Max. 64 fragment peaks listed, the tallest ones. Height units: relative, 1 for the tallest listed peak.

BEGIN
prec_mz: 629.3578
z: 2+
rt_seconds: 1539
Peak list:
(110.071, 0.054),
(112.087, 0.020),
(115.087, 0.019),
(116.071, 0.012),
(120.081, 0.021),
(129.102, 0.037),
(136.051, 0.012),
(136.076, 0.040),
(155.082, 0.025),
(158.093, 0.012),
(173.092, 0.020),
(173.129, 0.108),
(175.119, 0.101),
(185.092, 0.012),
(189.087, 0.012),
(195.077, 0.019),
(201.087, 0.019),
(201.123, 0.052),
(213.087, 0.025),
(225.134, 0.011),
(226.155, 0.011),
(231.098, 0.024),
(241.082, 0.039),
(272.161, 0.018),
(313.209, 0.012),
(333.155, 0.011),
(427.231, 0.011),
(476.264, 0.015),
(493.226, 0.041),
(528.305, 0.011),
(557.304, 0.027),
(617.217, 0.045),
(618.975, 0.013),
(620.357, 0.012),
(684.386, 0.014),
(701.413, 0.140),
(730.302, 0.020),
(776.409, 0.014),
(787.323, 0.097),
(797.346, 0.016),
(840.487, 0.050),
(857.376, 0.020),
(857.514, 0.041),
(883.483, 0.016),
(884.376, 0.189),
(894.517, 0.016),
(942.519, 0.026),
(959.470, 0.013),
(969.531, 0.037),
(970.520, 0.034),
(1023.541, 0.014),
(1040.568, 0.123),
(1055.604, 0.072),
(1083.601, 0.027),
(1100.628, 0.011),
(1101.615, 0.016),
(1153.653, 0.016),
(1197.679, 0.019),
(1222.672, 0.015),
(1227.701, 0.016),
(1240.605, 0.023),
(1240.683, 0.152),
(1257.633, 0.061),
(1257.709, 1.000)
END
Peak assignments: 175.119 -> y1 +R, 476.264 -> y4 +GMI, 701.413 -> y6 +PK, 857.514 -> y7 +R, 201.123 -> b2 +SL, 272.161 -> b3 +A, 557.304 -> b5 +ER, 970.520 -> b9, 1083.601 -> b10 +I, 158.093 -> y1-NH3, 684.386 -> y6-NH3, 840.487 -> y7-NH3, 969.531 -> y8-NH3, 1040.568 -> y9-NH3, 1153.653 -> y10-NH3, 173.129 -> a2, 942.519 -> a9, 1055.604 -> a10, 620.357 -> precursor-H2O++, 1257.709 -> precursor, 112.087 -> immonium R-NH3
ID: SLAERPKGMIR - confident
Precursor mass error: -1.0 ppm | Species: Homo sapiens | Precursor neutral mass: 1256.701 Da | Order not shown by the fragments: S1-L2, P6-K7, G8-M9

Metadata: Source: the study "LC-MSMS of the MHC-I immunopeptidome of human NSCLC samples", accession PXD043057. Sample from Homo sapiens. The sample: material: lung tumor tissue; clinical group: non-small cell lung carcinoma; extract: MHC class I immunoprecipitation (W6/32), eluted peptides. No protease was used to prepare these peptides. What were the spectra measured on? orbitrap.